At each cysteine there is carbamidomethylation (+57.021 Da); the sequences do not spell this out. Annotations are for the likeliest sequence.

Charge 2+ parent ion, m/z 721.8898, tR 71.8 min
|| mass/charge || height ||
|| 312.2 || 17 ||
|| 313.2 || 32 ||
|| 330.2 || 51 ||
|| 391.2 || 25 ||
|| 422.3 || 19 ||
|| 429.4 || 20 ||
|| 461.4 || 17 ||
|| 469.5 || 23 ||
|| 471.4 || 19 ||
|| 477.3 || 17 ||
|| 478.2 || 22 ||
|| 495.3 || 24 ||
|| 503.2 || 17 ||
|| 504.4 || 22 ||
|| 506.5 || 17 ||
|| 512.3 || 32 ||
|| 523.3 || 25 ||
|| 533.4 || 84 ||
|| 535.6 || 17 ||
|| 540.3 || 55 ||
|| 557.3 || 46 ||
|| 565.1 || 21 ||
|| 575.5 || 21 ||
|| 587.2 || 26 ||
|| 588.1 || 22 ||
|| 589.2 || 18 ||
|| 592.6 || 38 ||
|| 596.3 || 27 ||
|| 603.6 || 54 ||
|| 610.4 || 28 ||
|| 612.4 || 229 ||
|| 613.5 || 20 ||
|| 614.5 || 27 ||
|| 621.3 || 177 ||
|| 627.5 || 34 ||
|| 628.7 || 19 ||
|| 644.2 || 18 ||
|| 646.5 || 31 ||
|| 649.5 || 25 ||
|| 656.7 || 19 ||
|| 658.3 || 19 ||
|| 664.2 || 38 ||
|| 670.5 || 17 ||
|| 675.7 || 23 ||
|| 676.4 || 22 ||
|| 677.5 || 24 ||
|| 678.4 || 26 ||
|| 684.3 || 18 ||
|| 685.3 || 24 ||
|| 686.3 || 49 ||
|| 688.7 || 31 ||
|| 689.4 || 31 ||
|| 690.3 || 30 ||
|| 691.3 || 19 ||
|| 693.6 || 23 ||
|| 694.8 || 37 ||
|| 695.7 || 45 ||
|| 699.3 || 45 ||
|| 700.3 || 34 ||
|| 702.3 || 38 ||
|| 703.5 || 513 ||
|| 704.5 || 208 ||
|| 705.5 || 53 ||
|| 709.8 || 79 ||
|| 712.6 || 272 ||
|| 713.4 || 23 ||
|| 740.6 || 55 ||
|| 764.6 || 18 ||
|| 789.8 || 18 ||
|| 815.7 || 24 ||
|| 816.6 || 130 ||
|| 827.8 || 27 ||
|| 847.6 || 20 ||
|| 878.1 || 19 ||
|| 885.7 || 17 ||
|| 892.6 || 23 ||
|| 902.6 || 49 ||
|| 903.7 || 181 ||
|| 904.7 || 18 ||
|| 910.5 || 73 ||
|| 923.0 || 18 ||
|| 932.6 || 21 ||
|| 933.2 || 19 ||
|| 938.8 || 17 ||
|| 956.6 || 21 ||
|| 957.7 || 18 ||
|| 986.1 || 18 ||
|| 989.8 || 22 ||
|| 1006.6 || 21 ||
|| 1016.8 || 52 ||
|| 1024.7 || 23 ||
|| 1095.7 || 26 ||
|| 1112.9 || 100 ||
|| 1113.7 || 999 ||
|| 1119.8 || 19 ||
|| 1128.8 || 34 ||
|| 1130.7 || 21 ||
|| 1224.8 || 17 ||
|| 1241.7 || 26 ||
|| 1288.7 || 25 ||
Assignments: 533.4 = y4 | 646.5 = y5 +L | 703.5 = y6 +G | 816.6 = y7 +L | 903.7 = y8 +S | 1113.7 = y10 +PL | 1241.7 = y11 +Q | 621.3 = y11++ | 678.4 = y12++ +N | 330.2 = b3 +SNQ | 540.3 = b5 +PL | 627.5 = b6 +S | 740.6 = b7 +L | 910.5 = b9 +GL | 1024.7 = b10 +N | 1288.7 = b12 +TY | 1095.7 = y10-H2O | 612.4 = y11-H2O++ | 313.2 = b3-NH3 | 523.3 = b5-NH3 | 610.4 = b6-NH3 | 892.6 = b9-H2O | 1006.6 = b10-H2O | 512.3 = a5 | 704.5 = y6 M+1 | 904.7 = y8 M+1
Proposed peptides: {"SNQPLSLGLNTYK[Label:13C(6)15N(2)]": "99%"}
Chemical formula: C57[13C]6H103N15[15N]2O21
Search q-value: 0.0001
Precursor neutral mass: 1441.765 Da
Order taken from the database: P4-L5, T11-Y12

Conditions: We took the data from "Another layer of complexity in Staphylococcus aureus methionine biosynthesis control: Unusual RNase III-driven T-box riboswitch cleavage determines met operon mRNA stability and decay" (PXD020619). Source species: Staphylococcus aureus subsp. aureus str. Newman. The enzyme used for digestion was trypsin. For these spectra the fragmentation method was CID. Expect fragment mass errors of up to 0.5 m/z.